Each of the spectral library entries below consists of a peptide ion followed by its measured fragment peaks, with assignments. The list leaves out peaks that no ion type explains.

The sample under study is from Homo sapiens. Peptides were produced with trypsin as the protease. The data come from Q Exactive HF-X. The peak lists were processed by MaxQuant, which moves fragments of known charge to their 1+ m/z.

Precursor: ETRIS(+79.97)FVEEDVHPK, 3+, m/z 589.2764
201.12	6	internal VE-CO
226.16	6	y2-H2O
229.12	6	internal VE
235.12	7	internal HP
237.14	5	internal VH
244.17	42	y2
352.16	9	internal DVH
353.68	7	y6-H2O^2
363.21	6	y3-H2O
369.19	4	b3-H2O
381.23	19	y3
387.20	4	b3
472.75	3	b8-H3PO4^2
480.29	21	y4
481.21	16	internal EDVH
482.28	6	b4-H2O
500.29	3	b4
569.31	18	b5-H3PO4
595.32	25	y5
706.36	8	y6-H2O
716.37	100	b6-H3PO4
724.36	46	y6
796.34	4	b6-H2O
814.36	3	b6
815.44	26	b7-H3PO4
835.40	49	y7-H2O
853.41	75	y7
885.43	2	a7
895.42	4	b7-H2O
913.43	3	b7
944.49	10	b8-H3PO4
952.48	4	y8
1188.55	5	b10-H3PO4
1287.62	5	b11-H3PO4
Estimated confidence: secure

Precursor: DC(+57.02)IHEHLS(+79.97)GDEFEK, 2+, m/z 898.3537
258.15	26	y2-H2O
267.11	14	internal HE
276.07	47	b2
276.16	27	y2
423.23	35	y3
498.21	20	a4
526.21	57	b4
534.26	12	y4-H2O
552.27	37	y4
638.25	27	b11-H3PO4^2
655.26	77	b5
724.31	37	y6
764.32	19	a6
791.86	55	y13-H3PO4^2
792.32	78	b6
887.39	13	b7-H2O
905.40	21	b7
906.42	59	y8-H3PO4
974.42	32	b8-H3PO4
1043.48	100	y9-H3PO4
1141.46	15	y9
1146.47	76	b10-H3PO4
1172.53	68	y10-H3PO4
1275.51	26	b11-H3PO4
1309.58	61	y11-H3PO4
1373.49	14	b11
1551.61	78	b13-H3PO4
1680.70	88	y13
Estimated confidence: secure